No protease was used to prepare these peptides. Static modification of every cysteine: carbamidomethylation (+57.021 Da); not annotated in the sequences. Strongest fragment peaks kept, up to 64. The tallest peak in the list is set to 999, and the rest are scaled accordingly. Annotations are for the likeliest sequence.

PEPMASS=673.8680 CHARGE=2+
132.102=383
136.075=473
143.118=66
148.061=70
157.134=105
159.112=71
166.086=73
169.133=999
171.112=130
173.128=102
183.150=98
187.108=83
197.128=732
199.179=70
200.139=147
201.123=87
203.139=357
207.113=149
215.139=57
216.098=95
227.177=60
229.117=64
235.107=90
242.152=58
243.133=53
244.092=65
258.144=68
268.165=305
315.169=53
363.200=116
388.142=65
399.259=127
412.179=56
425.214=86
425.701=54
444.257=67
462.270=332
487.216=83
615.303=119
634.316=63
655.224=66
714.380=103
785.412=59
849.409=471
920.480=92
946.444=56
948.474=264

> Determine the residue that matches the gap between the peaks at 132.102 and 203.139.
Subtraction gives 71.037, which matches the residue mass of alanine (A) (71.037).

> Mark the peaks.
132.10 → y1 +L
203.14 → y2 +A
399.26 → y4 +PV
235.11 → b2 +YA
363.20 → b3 +K
462.27 → b4 +V
849.41 → b8
948.47 → b9 +V
444.26 → b4-H2O
207.11 → a2
920.48 → a9
268.17 → int. PVA
136.08 → immonium Y

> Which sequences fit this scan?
{"YAKVSQGDVPVAL": 0.99}